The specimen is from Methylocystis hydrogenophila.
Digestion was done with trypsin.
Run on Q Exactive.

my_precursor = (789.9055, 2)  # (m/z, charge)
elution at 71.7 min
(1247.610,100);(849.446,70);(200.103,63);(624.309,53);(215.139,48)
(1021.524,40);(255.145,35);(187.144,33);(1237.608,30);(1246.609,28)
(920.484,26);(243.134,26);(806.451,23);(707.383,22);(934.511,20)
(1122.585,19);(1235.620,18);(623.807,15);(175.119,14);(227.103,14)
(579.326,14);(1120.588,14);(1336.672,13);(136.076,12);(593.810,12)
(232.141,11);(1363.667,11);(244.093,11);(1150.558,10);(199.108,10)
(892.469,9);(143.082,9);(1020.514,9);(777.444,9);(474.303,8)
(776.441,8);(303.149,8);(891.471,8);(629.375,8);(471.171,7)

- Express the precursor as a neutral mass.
  In daltons, 1577.796, from (m/z − 1.00728) × 2.

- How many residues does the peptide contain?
  Its length is 14 residues.

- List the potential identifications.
  EIVDTTAPYDLVSR 99%

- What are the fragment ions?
  175.119 y1+ | 474.303 y4+ | 849.446 y7+ | 920.484 y8+ | 1021.524 y9+ | 1122.585 y10+ | 1237.608 y11+ | 1336.672 y12+ | 243.134 b2+ | 215.139 a2+ | 136.076 Imm-Y
Probably co-isolated: AAGMPEEDFAQVVGR/2 at m/z 788.87, with 143.082 b2+ | 200.103 b3+ | 232.141 y2+ | 629.375 y6+ | 776.441 y7+ | 891.471 y8+ | 1020.514 y9+ | 1246.609 y11+